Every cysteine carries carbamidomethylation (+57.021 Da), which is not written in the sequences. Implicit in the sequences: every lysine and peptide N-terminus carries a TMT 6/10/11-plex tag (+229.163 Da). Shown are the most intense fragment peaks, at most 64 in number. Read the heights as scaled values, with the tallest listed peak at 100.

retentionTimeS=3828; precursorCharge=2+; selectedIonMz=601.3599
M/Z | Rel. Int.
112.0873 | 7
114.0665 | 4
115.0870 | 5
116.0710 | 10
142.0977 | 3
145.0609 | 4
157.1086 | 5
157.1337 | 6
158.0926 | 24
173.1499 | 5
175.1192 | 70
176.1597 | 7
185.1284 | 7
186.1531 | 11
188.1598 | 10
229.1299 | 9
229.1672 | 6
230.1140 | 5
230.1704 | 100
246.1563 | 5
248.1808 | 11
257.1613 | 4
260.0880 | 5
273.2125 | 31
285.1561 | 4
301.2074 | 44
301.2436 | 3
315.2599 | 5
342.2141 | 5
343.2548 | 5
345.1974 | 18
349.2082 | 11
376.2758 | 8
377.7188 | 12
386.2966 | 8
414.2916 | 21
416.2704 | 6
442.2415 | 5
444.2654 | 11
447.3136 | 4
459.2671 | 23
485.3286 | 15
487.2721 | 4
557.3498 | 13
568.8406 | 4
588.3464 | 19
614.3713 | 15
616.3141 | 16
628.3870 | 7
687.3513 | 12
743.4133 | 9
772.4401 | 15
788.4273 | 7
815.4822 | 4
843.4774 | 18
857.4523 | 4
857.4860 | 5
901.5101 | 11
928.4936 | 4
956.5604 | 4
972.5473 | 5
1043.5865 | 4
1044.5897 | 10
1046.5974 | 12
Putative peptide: AIAETGALAR
Match confidence: 0.99
PTMs: only the fixed ones | Formula: C49[13C]4H93N14[15N]O16 | Precursor mass error: +1.9 ppm | Matched intensity: 59% | Cleavages seen: 8 of 9 | Neutral mass: 1200.705 Da | Residues the ladder does not order: T5-G6
Identified fragments: y1 (175.1192) | y2 (246.1563) | y6 (588.3464) | y8 (788.4273) | y9 (901.5101) | b1 (301.2074) | b2 (414.2916) | b3 (485.3286) | b4 (614.3713) | b6 (772.4401) | b7 (843.4774) | b8 (956.5604) | y1-H2O (157.1086) | y1-NH3 (158.0926) | y2-NH3 (229.1299) | y3-NH3 (342.2141) | a1 (273.2125) | a2 (386.2966) | a7 (815.4822) | int. IA-CO (157.1337) | int. IA (185.1284) | int. TGA (230.1140) | immonium R-NH3 (112.0873) | cleaved tag (230.1704)

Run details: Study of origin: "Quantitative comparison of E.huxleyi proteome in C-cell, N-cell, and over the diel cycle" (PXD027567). Sample origin: Emiliania huxleyi. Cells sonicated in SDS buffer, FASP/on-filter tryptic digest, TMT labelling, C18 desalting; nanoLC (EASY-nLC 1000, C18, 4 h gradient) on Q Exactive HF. Protease: trypsin. MS instrument: Q Exactive HF | fragmentation: HCD.